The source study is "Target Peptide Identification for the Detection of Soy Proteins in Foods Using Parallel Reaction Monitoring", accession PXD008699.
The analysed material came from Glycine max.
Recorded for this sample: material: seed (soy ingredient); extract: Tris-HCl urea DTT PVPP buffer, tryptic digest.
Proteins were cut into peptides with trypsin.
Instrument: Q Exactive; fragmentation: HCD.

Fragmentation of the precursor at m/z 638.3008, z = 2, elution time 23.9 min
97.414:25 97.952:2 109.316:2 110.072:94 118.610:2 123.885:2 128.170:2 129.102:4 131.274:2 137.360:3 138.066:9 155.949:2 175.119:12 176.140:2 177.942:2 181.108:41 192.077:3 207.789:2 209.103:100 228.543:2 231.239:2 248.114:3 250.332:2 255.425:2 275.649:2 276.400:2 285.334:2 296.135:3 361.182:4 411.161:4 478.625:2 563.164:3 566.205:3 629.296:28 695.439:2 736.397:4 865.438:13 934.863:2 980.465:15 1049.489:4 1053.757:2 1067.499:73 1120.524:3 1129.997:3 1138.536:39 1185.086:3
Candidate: HASDEVYLGER
How sure: 0.99
PTMs: none; Chemical formula: C54H82N16O20; Error: -1.6 ppm; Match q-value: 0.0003; Measured neutral mass: 1274.587 Da; Residues the ladder does not order: V6-L8, G9-E10
Fragment annotation:
97.414 25 unknown
97.952 2 unknown
109.316 2 unknown
110.072 94 immonium H
118.610 2 unknown
123.885 2 unknown
128.170 2 unknown
129.102 4 unknown
131.274 2 unknown
137.360 3 unknown
138.066 9 unknown
155.949 2 unknown
175.119 12 y(1)+
176.140 2 unknown
177.942 2 unknown
181.108 41 a(2)+
192.077 3 unknown
207.789 2 unknown
209.103 100 b(2)+
228.543 2 unknown
231.239 2 unknown
248.114 3 unknown
250.332 2 unknown
255.425 2 unknown
275.649 2 unknown
276.400 2 unknown
285.334 2 unknown
296.135 3 b(3)+
361.182 4 y(3)+
411.161 4 b(4)+
478.625 2 unknown
563.164 3 unknown
566.205 3 unknown
629.296 28 parent-H2O++
695.439 2 unknown
736.397 4 y(6)+
865.438 13 y(7)+
934.863 2 unknown
980.465 15 y(8)+
1049.489 4 y(9)-H2O+
1053.757 2 unknown
1067.499 73 y(9)+
1120.524 3 y(10)-H2O+
1129.997 3 unknown
1138.536 39 y(10)+
1185.086 3 unknown